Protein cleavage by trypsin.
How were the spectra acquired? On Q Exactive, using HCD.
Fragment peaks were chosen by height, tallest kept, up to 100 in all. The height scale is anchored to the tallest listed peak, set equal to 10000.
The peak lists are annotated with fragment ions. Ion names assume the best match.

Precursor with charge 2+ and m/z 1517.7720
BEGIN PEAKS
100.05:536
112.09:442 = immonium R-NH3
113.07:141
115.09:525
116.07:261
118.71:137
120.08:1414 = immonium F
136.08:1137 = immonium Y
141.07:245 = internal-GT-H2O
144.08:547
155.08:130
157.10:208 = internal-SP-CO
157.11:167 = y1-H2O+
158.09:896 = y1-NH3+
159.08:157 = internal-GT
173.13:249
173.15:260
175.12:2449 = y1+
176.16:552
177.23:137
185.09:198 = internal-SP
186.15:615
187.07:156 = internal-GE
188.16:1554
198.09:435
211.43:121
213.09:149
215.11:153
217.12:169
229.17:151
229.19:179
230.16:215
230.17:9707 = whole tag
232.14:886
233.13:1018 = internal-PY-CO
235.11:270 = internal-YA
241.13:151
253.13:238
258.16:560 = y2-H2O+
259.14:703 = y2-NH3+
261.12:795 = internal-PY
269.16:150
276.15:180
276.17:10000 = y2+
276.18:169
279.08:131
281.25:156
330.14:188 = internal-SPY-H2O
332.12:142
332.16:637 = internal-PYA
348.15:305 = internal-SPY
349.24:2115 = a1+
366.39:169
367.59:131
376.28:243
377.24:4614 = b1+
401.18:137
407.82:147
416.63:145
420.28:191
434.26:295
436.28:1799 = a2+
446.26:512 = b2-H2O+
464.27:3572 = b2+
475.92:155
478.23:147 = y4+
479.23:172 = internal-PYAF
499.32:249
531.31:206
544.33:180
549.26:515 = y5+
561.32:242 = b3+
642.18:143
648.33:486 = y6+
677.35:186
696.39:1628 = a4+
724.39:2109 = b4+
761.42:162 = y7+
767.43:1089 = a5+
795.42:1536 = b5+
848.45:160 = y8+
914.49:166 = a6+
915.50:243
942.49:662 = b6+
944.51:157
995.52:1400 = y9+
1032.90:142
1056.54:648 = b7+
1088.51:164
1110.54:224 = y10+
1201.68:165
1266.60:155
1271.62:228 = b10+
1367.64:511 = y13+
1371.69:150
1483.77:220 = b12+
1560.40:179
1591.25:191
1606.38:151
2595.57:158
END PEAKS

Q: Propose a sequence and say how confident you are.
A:
* (tmt)-FSPYAFNGGTVLAIAGEDFSIVASDTR (99%)